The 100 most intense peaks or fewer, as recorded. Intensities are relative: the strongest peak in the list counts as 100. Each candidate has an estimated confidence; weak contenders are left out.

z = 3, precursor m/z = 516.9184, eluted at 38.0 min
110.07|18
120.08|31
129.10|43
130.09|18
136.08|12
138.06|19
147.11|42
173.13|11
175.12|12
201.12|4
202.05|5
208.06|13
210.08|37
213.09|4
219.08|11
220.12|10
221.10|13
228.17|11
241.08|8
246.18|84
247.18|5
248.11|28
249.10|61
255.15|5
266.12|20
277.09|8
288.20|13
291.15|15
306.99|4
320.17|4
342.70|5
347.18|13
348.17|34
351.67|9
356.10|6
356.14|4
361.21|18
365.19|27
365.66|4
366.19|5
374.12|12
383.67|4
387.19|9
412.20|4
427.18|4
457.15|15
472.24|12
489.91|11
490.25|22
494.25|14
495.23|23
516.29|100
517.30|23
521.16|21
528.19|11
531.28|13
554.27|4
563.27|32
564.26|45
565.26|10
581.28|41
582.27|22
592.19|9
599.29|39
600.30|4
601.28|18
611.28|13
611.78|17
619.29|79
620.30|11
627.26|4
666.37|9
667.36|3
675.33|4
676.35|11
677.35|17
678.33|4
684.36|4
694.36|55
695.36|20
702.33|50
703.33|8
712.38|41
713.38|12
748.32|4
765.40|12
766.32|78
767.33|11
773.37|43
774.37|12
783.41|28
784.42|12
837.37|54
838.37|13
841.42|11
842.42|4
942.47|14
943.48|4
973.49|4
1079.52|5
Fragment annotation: 147.11 y(1), 246.18 y(2), 361.21 y(3), 490.25 y(4), 619.29 y(5), 766.32 y(6), 383.67 y(6)^2, 837.37 y(7), 266.12 b(2), 365.19 b(3), 599.29 b(5), 712.38 b(6), 783.41 b(7), 129.10 y(1)-H2O, 130.09 y(1)-NH3, 228.17 y(2)-H2O, 472.24 y(4)-H2O, 601.28 y(5)-H2O, 748.32 y(6)-H2O, 351.67 y(6)-CH4SO^2, 773.37 y(7)-CH4SO, 973.49 y(9)-CH4SO, 702.33 y(12)-NH3^2, 248.11 b(2)-H2O, 249.10 b(2)-NH3, 347.18 b(3)-H2O, 348.17 b(3)-NH3, 494.25 b(4)-H2O, 495.23 b(4)-NH3, 581.28 b(5)-H2O, 582.27 b(5)-NH3, 291.15 b(5)-H2O^2, 694.36 b(6)-H2O, 765.40 b(7)-H2O, 173.13 internal SL-CO, 201.12 internal SL, 219.08 internal AM[+15.9949], 277.09 internal M[+15.9949]E, 374.12 internal EED, 521.16 internal M[+15.9949]EED, 110.07 H immonium, 120.08 F immonium, 247.18 y(2)+i, 600.30 b(5)+i, 620.30 y(5)+i, 695.36 b(6)-H2O+i, 713.38 b(6)+i, 767.33 y(6)+i, 774.37 y(7)-CH4SO+i, 784.42 b(7)+i, 838.37 y(7)+i
Best hit: QHVFSLAM[+15.9949]EEDVK
ID confidence: firm, 99%
Molecular formula: C67H105N17O23S; Precursor mass error: +2.8 ppm; Intensity explained: 68%; Neutral mass: 1547.733 Da

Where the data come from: The specimen is from Homo sapiens. Fragmentation type: HCD.